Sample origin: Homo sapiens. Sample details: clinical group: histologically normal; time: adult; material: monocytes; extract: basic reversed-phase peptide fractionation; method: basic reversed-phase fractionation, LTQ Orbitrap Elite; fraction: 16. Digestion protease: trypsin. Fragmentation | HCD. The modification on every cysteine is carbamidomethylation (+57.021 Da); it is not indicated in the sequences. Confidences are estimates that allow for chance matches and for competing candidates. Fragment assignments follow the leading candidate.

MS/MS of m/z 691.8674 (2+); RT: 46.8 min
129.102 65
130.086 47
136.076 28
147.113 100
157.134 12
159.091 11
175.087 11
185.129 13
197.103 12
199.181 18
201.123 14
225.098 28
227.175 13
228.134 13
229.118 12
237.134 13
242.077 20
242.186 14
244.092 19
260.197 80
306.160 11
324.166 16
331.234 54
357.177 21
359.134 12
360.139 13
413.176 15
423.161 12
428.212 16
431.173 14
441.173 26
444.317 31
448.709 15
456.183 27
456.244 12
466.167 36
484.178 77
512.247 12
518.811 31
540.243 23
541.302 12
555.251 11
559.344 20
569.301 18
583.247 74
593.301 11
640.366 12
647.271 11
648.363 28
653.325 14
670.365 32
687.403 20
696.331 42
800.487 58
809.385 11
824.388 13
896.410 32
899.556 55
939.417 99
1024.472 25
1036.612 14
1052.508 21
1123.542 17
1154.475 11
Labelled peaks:
* 147.113 = y1 +K
* 260.197 = y2 +L
* 331.234 = y3 +A
* 444.317 = y4 +I
* 559.344 = y5 +D
* 687.403 = y6 +Q
* 800.487 = y7 +I
* 899.556 = y8 +V
* 1036.612 = y9 +H
* 518.811 = y9(2+)
* 484.178 = b4
* 583.247 = b5 +V
* 696.331 = b6 +I
* 824.388 = b7 +Q
* 939.417 = b8 +D
* 1052.508 = b9 +I
* 1123.542 = b10 +A
* 129.102 = y1-H2O
* 130.086 = y1-NH3
* 242.186 = y2-H2O
* 242.077 = b2-H2O
* 466.167 = b4-H2O
* 456.183 = a4
* 555.251 = a5
* 157.134 = internal IA-CO
* 185.129 = internal IA
* 197.103 = internal SH-CO
* 201.123 = internal DI-CO
* 225.098 = internal SH
* 229.118 = internal DI
* 237.134 = internal HV
* 244.092 = internal QD
* 324.166 = internal SHV
* 357.177 = internal IQD
* 428.212 = internal QDIA
* 456.244 = internal VIQD
Best match: (carb)-SESHVIQDIALK
Estimated confidence: 99%
Formula: C59H99N17O21
Monoisotopic mass: 1381.7201 Da
Bond coverage: 9 of 11
From protein: DENN domain-containing protein 10 (DENND10, Q8TCE6)
Position in protein: 293-304
Taxon: Homo sapiens